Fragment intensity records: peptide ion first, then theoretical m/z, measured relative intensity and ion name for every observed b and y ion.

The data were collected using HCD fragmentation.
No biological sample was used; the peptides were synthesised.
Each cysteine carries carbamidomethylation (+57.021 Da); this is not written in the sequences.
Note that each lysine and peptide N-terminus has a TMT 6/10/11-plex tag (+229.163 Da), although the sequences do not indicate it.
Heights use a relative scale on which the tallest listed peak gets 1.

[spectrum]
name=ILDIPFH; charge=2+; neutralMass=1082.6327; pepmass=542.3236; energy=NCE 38
#Peak m/z	Abundance	label
156.0768	0.93	y1
303.1452	0.09	y2
343.2543	0.11	b1
400.1979	0.16	y3
456.3383	0.07	b2
513.2820	0.03	y4
571.3653	1.00	b3
684.4493	0.49	b4
781.5021	0.10	b5
928.5705	0.09	b6

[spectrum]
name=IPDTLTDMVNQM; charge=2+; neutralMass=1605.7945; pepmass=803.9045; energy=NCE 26
#Peak m/z	Abundance	label
278.1169	0.31	y2
343.2543	0.52	b1
392.1598	0.67	y3
656.3817	0.29	b4
769.4657	0.38	b5
870.5134	0.33	b6
985.5403	1.00	b7
1116.5808	0.93	b8
1215.6493	0.93	b9
1329.6921	0.34	b10

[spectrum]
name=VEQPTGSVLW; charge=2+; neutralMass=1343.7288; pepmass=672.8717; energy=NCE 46
#Peak m/z	Abundance	label
205.0972	0.21	y1
318.1812	0.04	y2
329.2386	0.24	b1
458.2812	0.74	b2
586.3398	1.00	b3
683.3926	0.04	b4
841.4617	0.14	b6
928.4937	0.13	b7

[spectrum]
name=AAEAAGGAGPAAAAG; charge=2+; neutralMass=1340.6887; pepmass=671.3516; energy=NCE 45
#Peak m/z	Abundance	label
147.0764	0.07	y2
218.1135	0.01	y3
301.2073	0.12	b1
372.2444	0.12	b2
501.2870	0.30	b3
572.3242	0.37	b4
643.3613	0.26	b5
700.3827	0.20	b6
757.4042	0.63	b7
828.4413	0.31	b8
885.4628	1.00	b9

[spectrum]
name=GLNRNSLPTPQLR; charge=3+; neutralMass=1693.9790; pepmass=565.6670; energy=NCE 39
#Peak m/z	Abundance	label
175.1190	0.89	y1
257.1608	0.07	y4++
287.1917	0.09	b1
288.2030	0.09	y2
335.7135	0.31	b4++
356.2110	0.06	y6++
392.7350	0.16	b5++
400.2757	0.18	b2
416.2616	0.03	y3
436.2510	0.37	b6++
492.7930	0.49	b7++
513.3143	0.46	y4
514.3187	0.28	b3
541.3194	0.14	b8++
591.3411	0.05	y10++
591.8433	0.76	b9++
614.3621	0.11	y5
640.3696	0.05	b10++
648.3625	0.03	y11++
670.4198	0.01	b4
704.3989	0.31	b11++
704.9046	0.25	y12++
711.4148	1.00	y6
760.9410	0.11	b12++
784.4627	0.02	b5
824.4988	0.09	y7
871.4948	0.02	b6
911.5309	0.07	y8
984.5788	0.05	b7
1025.5739	0.11	y9
1182.6792	0.01	b9

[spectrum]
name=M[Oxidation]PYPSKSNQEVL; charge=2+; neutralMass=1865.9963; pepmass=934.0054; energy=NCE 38
#Peak m/z	Abundance	label
132.1019	0.01	y1
231.1703	0.10	y2
360.2129	0.01	y3
377.2056	1.00	b1
474.2584	0.04	b2
488.2715	0.01	y4
589.8358	0.05	b6++
615.8482	0.10	y9++
633.3519	0.02	b7++
637.3217	0.15	b3
690.3733	0.08	b8++
745.9062	0.09	y11++
754.4026	0.08	b9++
818.9239	0.27	b10++
821.4065	0.01	b5
868.4581	0.09	b11++
1046.6044	0.11	y7
1133.6364	0.06	y8
1230.6891	0.66	y9
1393.7524	0.08	y10
1490.8052	0.43	y11